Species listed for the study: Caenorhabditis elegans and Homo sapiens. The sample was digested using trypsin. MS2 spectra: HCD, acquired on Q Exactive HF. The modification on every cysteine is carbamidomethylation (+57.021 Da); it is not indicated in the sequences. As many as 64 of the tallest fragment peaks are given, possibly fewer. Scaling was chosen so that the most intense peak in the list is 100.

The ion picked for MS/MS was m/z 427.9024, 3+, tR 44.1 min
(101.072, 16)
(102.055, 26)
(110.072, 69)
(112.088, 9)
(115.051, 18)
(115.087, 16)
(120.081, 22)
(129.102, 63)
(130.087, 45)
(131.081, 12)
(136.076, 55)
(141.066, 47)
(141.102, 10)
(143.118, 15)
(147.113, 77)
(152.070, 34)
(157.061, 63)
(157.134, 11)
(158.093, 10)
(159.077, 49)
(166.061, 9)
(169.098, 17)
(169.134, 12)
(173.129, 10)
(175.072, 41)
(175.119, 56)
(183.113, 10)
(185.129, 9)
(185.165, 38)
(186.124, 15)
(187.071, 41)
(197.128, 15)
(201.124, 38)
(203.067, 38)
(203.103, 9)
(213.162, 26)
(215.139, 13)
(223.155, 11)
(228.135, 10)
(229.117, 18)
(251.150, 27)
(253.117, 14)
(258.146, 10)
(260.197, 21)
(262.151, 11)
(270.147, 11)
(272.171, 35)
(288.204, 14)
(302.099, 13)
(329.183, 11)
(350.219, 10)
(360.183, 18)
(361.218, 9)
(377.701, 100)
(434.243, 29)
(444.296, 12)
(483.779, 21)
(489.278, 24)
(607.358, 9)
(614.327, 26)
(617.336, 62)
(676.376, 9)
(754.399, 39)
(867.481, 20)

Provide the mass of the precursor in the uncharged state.
The neutral mass is 1280.685 Da, from (m/z − 1.00728) × 3.

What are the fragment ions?
175.12 (y1 +R), 262.15 (y2 +S), 361.22 (y3 +V), 489.28 (y4 +Q), 617.34 (y5 +Q), 754.40 (y6 +H), 377.70 (y6++), 867.48 (y7 +L), 434.24 (y7++), 483.78 (y8++ +V), 203.07 (b2 +SD), 158.09 (y1-NH3), 175.07 (a2), 350.22 (internal VLH), 101.07 (Q immonium), 110.07 (H immonium), 112.09 (R-NH3 immonium)

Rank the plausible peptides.
- SDIVLHQQVSR: 99%

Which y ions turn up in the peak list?
y1, y2, y3, y4, y5, y6, y7 and y8.